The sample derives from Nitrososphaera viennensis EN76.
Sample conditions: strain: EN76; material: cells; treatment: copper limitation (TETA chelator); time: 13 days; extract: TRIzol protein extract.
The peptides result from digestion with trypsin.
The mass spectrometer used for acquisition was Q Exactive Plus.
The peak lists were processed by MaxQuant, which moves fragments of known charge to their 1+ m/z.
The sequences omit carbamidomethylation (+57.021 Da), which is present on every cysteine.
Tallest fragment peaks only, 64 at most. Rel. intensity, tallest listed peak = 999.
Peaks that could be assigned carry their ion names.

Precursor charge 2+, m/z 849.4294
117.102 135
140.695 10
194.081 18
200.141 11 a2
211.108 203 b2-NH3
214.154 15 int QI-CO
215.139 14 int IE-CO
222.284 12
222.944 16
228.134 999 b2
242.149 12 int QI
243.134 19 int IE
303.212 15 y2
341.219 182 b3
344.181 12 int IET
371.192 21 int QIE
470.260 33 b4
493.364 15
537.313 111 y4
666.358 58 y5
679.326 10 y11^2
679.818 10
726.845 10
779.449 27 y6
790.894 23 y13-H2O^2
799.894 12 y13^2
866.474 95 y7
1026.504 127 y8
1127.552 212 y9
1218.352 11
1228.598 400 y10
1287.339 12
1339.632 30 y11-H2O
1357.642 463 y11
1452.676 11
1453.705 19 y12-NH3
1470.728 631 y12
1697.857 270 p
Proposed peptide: VQIETTCSLESFRK
Conf.: 0.99
Formula: C72H120N20O25S
Bonds covered: 11 of 13
Source protein: Uncharacterized protein (NVIE_0772, A0A060HI59)
Location: 2-15
Taxon: Nitrososphaera viennensis
Observed mass: 1696.844 Da